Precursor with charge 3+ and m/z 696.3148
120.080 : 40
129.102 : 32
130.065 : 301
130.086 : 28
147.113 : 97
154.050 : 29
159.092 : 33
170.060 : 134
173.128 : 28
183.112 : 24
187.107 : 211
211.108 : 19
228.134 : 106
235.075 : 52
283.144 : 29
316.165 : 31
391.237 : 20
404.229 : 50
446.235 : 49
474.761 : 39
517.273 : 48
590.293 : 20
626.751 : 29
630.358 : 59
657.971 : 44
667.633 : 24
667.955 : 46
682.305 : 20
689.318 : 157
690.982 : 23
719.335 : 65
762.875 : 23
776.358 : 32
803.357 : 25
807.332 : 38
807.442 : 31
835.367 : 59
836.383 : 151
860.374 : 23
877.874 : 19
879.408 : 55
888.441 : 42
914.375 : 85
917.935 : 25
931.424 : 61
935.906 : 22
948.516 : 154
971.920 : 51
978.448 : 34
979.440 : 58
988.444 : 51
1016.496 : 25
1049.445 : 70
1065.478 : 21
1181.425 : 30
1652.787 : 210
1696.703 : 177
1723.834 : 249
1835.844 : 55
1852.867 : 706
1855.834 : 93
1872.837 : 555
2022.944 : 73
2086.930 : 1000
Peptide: no reliable match
Neutral mass: 2085.923 Da

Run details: The sample comes from Homo sapiens. Sample details: strain: Jurkat T cells with Raji B cells; material: cell lysate; extract: Strep-Tactin affinity purification of PD-1 complexes. Proteins were proteolysed with trypsin. The measurements were made on Orbitrap Fusion Lumos. Where isotope peaks gave a fragment's charge, it was converted to its singly charged m/z.